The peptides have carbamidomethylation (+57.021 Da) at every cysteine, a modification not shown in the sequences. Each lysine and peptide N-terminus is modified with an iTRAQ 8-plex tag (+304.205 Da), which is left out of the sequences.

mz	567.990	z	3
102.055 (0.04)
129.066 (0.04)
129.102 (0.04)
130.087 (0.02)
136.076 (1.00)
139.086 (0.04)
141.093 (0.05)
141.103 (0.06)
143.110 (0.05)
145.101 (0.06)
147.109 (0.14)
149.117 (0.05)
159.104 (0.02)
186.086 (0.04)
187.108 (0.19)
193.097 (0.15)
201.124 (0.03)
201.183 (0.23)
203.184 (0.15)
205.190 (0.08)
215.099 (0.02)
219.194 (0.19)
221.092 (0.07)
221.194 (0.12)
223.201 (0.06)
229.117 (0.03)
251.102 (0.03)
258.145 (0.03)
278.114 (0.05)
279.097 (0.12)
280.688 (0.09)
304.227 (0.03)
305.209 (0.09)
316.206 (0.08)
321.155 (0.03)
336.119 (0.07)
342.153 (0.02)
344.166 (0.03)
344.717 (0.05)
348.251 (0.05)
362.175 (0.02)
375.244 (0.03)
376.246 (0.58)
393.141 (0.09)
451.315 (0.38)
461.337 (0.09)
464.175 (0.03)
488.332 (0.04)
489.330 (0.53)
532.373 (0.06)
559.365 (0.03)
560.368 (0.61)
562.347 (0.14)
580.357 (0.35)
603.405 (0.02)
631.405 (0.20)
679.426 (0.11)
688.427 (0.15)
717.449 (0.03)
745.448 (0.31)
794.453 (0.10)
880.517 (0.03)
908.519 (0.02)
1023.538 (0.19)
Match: ALAAGGYDVEK, 99%
Elemental formula: C62[13C]14H124N18[15N]2O23
Theoretical neutral mass: 1700.9559 Da
Matched intensity: 76%
Bonds covered: 10 of 10
From protein: H1.5 linker histone, cluster member (H1-5, A0A452DM79)
Location: 68-78
Taxon: Capra hircus
Order taken from the database: none
Explained peaks:
ion	m/z
imm. E	102.055
internal AG	129.066
imm. Y	136.076
internal AGG	186.086
internal DV-CO	187.108
internal GY-CO	193.097
internal VE-CO	201.124
internal DV	215.099
internal GY	221.092
internal VE	229.117
internal YD-CO	251.102
internal GGY	278.114
internal YD	279.097
tag ion	305.209
internal GYD	336.119
a1	348.251
b1	376.246
internal GGYD	393.141
y1	451.315
a2	461.337
b2	489.330
a3	532.373
b3	560.368
y2-H2O	562.347
y2	580.357
a4	603.405
b4	631.405
y3	679.426
b5	688.427
a6	717.449
b6	745.448
y4	794.453
b8	1023.538

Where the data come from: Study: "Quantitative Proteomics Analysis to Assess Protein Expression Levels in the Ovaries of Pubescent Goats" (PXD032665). In terms of species, the sample is from Capra hircus. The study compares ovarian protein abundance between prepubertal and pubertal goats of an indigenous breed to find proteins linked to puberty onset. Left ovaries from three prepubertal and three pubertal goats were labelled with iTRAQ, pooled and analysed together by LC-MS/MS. Conditions of this sample: strain: Anhui white goat; material: ovary; itraq mix: prepubertal and pubertal ovaries. The proteins underwent trypsin digestion. Mass spectrometer: Q Exactive HF.